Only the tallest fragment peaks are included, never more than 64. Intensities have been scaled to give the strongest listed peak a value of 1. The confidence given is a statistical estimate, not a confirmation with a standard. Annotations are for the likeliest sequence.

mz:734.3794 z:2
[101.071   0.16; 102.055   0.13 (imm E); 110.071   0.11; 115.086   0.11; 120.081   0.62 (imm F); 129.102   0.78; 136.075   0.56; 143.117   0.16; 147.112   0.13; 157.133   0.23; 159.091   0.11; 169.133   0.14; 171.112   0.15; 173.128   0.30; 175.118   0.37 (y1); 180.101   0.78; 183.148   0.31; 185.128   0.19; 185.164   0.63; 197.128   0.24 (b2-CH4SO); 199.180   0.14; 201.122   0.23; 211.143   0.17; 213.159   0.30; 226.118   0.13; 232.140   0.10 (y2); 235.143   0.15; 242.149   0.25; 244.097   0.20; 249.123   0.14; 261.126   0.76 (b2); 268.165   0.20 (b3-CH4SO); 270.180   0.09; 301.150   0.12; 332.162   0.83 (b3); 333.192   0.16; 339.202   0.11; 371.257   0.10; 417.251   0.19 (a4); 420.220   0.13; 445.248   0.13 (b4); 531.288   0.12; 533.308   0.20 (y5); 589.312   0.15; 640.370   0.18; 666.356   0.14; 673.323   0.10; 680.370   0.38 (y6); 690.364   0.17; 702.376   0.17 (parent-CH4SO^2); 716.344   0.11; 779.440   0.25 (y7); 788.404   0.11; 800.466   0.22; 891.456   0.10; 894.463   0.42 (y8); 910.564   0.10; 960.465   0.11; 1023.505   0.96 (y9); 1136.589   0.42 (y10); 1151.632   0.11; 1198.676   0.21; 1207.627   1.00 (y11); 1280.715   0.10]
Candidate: LM[Oxidation]AIEDVFSITGR
Confidence in the match: near certain, 99%
Other candidates: none
Modifications: oxidation on M2
Chemical formula: C64H106N16O21S
Calculated mass: 1466.7439 Da
Precursor error: +0.2 ppm
Matched intensity: 44%
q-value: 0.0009
Cleavage: one end was not made by the enzyme

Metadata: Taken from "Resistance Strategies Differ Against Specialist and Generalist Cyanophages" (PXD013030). The digestion used trypsin. The measurements used Q Exactive as the mass spectrometer and HCD for fragmentation.